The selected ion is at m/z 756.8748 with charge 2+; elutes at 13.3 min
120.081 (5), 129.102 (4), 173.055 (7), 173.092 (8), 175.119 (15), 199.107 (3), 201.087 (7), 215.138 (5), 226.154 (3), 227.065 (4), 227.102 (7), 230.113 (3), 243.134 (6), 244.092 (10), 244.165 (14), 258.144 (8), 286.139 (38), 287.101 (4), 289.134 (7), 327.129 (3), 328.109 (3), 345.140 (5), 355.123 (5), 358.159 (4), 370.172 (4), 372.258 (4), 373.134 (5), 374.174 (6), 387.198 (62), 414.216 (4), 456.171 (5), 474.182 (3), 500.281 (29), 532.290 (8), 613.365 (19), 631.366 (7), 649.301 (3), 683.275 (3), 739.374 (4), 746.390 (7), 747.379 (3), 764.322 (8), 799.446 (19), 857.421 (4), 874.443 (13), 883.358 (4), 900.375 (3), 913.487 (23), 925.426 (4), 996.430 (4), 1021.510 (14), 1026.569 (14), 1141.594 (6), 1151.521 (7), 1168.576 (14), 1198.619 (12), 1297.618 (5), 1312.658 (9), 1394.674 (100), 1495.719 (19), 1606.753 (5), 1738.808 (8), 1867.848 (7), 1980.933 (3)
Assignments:
- a2, 173.092
- y1, 175.119
- b2, 201.087
- int GDL, 286.139
- b4-NH3, 355.123
- y3-NH3, 370.172
- y3, 387.198
- int LNW, 414.216
- y4, 500.281
- y5, 613.365
- y6, 799.446
- b8-NH3, 883.358
- b8, 900.375
- y7, 913.487
- b9-NH3, 996.430
- y8, 1026.569
- y9, 1141.594
- y10, 1198.619
- y11, 1312.658
Proposed sequence: AENGDLNWIIPDR (confidence 0.99)
Chemical formula: C66H101N19O22
Theoretical neutral mass: 1511.7369 Da
Precursor error: -1.2 ppm
Order not fixed by the main ion series: A1-E2, P11-D12

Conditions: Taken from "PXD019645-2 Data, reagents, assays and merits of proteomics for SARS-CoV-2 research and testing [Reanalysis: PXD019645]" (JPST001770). Proteolysis was carried out with trypsin. The data come from Orbitrap Fusion Lumos.